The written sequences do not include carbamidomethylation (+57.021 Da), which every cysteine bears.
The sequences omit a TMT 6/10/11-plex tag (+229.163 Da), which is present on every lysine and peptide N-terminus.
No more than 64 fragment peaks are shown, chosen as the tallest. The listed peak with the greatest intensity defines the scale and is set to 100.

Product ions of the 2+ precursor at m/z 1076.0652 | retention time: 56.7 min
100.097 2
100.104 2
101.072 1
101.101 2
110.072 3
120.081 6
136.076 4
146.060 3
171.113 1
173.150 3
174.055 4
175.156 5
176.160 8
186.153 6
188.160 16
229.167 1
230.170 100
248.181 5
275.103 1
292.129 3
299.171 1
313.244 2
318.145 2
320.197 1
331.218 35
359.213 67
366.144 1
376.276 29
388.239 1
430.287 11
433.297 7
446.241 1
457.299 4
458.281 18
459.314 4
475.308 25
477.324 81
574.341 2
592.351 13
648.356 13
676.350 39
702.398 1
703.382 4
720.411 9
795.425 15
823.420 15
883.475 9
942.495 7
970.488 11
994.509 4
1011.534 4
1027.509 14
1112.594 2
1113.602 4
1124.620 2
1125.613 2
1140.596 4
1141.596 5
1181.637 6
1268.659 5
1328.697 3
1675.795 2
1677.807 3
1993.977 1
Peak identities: 376.276 is y1 +K | 477.324 is y2 +T | 592.351 is y3 +D | 720.411 is y4 +Q | 883.475 is y5 +Y | 1011.534 is y6 +Q | 1124.620 is y7 +L | 1181.637 is y8 +G | 1328.697 is y9 +F | 359.213 is b1 +E | 458.281 is b2 +V | 676.350 is b3 +W(+31.99) | 823.420 is b4 +F | 970.488 is b5 +F | 1027.509 is b6 +G | 1140.596 is b7 +L | 1268.659 is b8 +Q | 459.314 is y2-H2O | 574.341 is y3-H2O | 702.398 is y4-H2O | 703.382 is y4-NH3 | 994.509 is y6-NH3 | 331.218 is a1 | 430.287 is a2 | 648.356 is a3 | 795.425 is a4 | 942.495 is a5 | 1112.594 is a7 | 171.113 is int(GL) | 292.129 is int(QY) | 299.171 is int(GLQ) | 318.145 is int(VW(+31.99)) | 366.144 is int(W(+31.99)F) | 446.241 is int(FGLQ) | 101.072 is Imm-Q | 120.081 is Imm-F | 136.076 is Imm-Y | 230.170 is tag ion | 1141.596 is b7 M+1
Ranking:
- EVW(+31.99)FFGLQYQDTK: 0.90
Calculated mass: 2150.1090 Da
Error: +3.2 ppm
Backbone bonds with an ion: 12 of 12
Organism: Mus musculus
Measured neutral mass: 2150.116 Da
Residues whose order the peaks leave open: none

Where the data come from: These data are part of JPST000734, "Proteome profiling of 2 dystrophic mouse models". Origin (species): Mus musculus. Muscle cryosections lysed in SDS, filter-aided digestion with trypsin, TMT10plex labelling, IPG-IEF pH 3.7-4.9 peptide fractionation; nanoLC C18 with DMSO/formic acid gradient, Q Exactive data-dependent top-5 HCD. Sample details: strain: C57BL/6 background; material: tibialis anterior muscle; health: mixed: healthy and Duchenne muscular dystrophy models; time: 80 weeks of age; multiplexed genotypes: wild type, mdx, mdx52 (3 mice each); fraction: IEF fraction 37. The sample was digested using trypsin. The instrument in this experiment was Q Exactive; ions were fragmented by HCD.